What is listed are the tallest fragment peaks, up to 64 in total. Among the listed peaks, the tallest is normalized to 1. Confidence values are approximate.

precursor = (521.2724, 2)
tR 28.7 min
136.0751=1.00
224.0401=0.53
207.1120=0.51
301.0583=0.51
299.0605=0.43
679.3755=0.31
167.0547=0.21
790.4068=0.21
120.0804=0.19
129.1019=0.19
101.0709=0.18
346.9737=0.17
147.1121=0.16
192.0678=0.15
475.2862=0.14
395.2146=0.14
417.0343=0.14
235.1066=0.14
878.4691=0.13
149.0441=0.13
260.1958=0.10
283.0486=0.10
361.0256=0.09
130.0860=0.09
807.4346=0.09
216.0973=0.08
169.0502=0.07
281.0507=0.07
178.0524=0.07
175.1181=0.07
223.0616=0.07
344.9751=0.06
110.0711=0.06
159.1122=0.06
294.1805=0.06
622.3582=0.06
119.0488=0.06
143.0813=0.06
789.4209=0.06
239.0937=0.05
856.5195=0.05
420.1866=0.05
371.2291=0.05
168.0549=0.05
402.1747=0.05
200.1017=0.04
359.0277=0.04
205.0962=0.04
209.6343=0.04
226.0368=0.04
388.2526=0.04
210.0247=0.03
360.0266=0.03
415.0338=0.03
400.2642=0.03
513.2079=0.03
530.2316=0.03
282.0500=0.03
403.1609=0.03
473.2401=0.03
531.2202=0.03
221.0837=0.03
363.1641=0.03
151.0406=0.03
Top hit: YAQGFSQLK - 99%
PTMs: none; Calculated mass: 1040.5291 Da; Explained intensity: 52%; Cleavages seen: 8 of 8; Peptide ends: one end was not made by the enzyme
Peak identities:
* 147.1121 = y1 +K
* 260.1958 = y2 +L
* 388.2526 = y3 +Q
* 475.2862 = y4 +S
* 622.3582 = y5 +F
* 679.3755 = y6 +G
* 807.4346 = y7 +Q
* 878.4691 = y8 +A
* 235.1066 = b2 +YA
* 363.1641 = b3 +Q
* 420.1866 = b4 +G
* 129.1019 = y1-H2O
* 130.0860 = y1-NH3
* 371.2291 = y3-NH3
* 789.4209 = y7-H2O
* 790.4068 = y7-NH3
* 395.2146 = y7-H2O^2
* 402.1747 = b4-H2O
* 403.1609 = b4-NH3
* 207.1120 = a2
* 200.1017 = internal AQ
* 205.0962 = internal GF
* 216.0973 = internal SQ
* 101.0709 = imm Q
* 120.0804 = imm F
* 136.0751 = imm Y

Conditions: The peptides result from digestion with trypsin. What were the spectra measured on? Q Exactive HF.